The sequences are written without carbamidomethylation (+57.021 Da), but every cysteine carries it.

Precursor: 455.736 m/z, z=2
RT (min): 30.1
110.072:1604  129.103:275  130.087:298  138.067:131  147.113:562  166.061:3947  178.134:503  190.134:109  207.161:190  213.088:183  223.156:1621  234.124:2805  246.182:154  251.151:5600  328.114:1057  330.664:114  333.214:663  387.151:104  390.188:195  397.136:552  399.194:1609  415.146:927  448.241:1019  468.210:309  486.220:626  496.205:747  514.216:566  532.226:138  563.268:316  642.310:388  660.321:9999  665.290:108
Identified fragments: 147.113 -> y1 +K, 246.182 -> y2 +V, 333.214 -> y3 +S, 448.241 -> y4 +D, 563.268 -> y5 +D, 660.321 -> y6 +P, 330.664 -> y6++, 399.194 -> y7++ +H, 251.151 -> b2 +IH, 665.290 -> b6, 129.103 -> y1-H2O, 130.087 -> y1-NH3, 642.310 -> y6-H2O, 390.188 -> y7-H2O++, 223.156 -> a2, 213.088 -> int(PD), 328.114 -> int(PDD), 415.146 -> int(PDDS), 514.216 -> int(PDDSV), 110.072 -> imm. H
Proposed peptide: IHPDDSVK
Reliability: near certain, 99%
Alternatives: n/a
Mods: none | Theoretical neutral mass: 909.4556 Da | Cleavages seen: 7 of 7 | Taxon: Homo sapiens | Observed mass: 909.457 Da

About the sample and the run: The sample analysed here came from Homo sapiens. These are HCD spectra.